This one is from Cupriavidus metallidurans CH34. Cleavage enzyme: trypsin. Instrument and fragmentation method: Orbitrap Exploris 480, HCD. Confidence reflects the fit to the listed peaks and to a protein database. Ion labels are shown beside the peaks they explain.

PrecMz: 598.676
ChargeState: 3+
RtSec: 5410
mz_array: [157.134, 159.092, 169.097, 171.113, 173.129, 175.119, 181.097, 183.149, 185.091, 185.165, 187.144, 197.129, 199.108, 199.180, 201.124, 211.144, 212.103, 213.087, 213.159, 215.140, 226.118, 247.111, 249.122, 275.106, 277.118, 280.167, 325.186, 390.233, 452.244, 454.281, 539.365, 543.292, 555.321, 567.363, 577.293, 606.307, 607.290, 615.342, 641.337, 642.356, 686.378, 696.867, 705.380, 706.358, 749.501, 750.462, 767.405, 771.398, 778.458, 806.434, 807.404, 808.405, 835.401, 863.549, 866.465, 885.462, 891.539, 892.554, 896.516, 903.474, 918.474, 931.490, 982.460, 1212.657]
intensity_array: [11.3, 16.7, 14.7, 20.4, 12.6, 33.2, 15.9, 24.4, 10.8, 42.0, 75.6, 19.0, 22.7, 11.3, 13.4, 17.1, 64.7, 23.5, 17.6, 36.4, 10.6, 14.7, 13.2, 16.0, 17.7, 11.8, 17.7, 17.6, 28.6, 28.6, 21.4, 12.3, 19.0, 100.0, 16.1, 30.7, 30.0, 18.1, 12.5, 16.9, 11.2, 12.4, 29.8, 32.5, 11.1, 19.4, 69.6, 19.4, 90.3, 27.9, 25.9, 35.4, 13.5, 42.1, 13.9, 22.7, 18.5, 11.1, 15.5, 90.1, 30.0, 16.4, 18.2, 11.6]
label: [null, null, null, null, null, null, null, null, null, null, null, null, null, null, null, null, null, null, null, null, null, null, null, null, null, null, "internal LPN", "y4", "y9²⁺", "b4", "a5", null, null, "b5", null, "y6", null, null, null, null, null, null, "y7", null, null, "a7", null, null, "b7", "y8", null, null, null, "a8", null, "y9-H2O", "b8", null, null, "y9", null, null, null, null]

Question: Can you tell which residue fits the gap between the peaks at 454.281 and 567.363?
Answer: The match is leucine or isoleucine (L/I): gap 113.082, residue mass 113.084.

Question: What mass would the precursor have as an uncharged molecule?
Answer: It is 1793.006 Da, since (m/z − 1.00728) × 3 gives that value.

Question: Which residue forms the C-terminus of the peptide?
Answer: K, that is, lysine.

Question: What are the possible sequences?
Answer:
- RSPLLPNLPTVSESGVK, very strong